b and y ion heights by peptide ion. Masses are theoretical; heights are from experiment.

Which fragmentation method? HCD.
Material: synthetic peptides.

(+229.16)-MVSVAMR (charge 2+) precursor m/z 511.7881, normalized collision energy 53
175.12;999 <y1>
306.16;90 <y2>
361.21;789 <b1>
377.20;70 <y3>
460.28;519 <b2>
476.26;30 <y4>
547.31;749 <b3>
563.30;40 <y5>
646.38;90 <b4>
662.37;30 <y6>
717.42;20 <b5>

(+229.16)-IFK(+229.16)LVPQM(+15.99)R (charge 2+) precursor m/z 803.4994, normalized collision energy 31
175.12;290 <y1>
343.25;380 <b1>
480.84;30 <b4^2>
490.32;110 <b2>
530.37;210 <b5^2>
547.27;569 <y4>
558.84;30 <y7^2>
632.38;190 <y8^2>
642.93;60 <b7^2>
646.33;100 <y5>
716.44;90 <b8^2>
847.58;200 <b3>
960.66;330 <b4>
1059.73;999 <b5>
1116.68;50 <y7>
1263.74;220 <y8>
1284.84;70 <b7>
1431.88;70 <b8>

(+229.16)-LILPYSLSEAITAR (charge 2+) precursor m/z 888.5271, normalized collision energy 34
175.12;130 <y1>
246.16;30 <y2>
343.25;809 <b1>
347.20;30 <y3>
456.34;999 <b2>
460.29;20 <y4>
531.32;150 <y5>
569.42;879 <b3>
604.32;20 <y11^2>
660.37;10 <y6>
666.48;10 <b4>
747.40;50 <y7>
829.54;50 <b5>
860.48;40 <y8>
916.57;50 <b6>
947.52;60 <y9>
1029.65;20 <b7>
1110.58;50 <y10>
1116.69;20 <b8>
1207.63;729 <y11>
1245.73;30 <b9>
1316.77;30 <b10>
1320.72;250 <y12>
1429.85;10 <b11>
1433.80;180 <y13>
1601.94;10 <b13>

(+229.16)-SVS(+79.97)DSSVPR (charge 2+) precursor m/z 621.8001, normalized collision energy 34
175.12;280 <y1>
272.17;420 <y2>
317.20;180 <b1>
371.24;80 <y3>
416.27;100 <b2>
458.27;80 <y4>
545.30;999 <y5>
660.33;160 <y6>
698.30;120 <b4>
785.33;10 <b5>

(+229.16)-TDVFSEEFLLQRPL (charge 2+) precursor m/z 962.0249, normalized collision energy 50
229.15;270 <y2>
331.22;160 <b1>
385.26;30 <y3>
446.24;999 <b2>
513.31;20 <y4>
545.31;300 <b3>
626.40;10 <y5>
692.38;160 <b4>
779.41;100 <b5>
886.55;20 <y7>
908.46;130 <b6>
1037.50;110 <b7>
1184.57;10 <b8>

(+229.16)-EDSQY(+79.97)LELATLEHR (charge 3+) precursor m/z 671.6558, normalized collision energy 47
175.12;809 <y1>
312.18;569 <y2>
359.21;200 <b1>
441.22;120 <y3>
474.24;599 <b2>
554.30;130 <y4>
561.27;360 <b3>
655.35;190 <y5>
689.33;999 <b4>
726.39;260 <y6>
839.47;110 <y7>
932.36;310 <b5>
968.52;60 <y8>
1045.44;40 <b6>
1174.49;50 <b7>

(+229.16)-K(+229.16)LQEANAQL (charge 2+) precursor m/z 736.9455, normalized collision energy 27
260.16;90 <y2>
331.20;30 <y3>
445.24;10 <y4>
479.31;110 <b4^2>
514.83;70 <b5^2>
516.28;10 <y5>
571.85;300 <b6^2>
587.43;40 <b1>
607.37;509 <b7^2>
671.40;999 <b8^2>
700.51;20 <b2>
828.57;20 <b3>
957.61;20 <b4>
1028.65;20 <b5>
1142.69;30 <b6>
1213.73;40 <b7>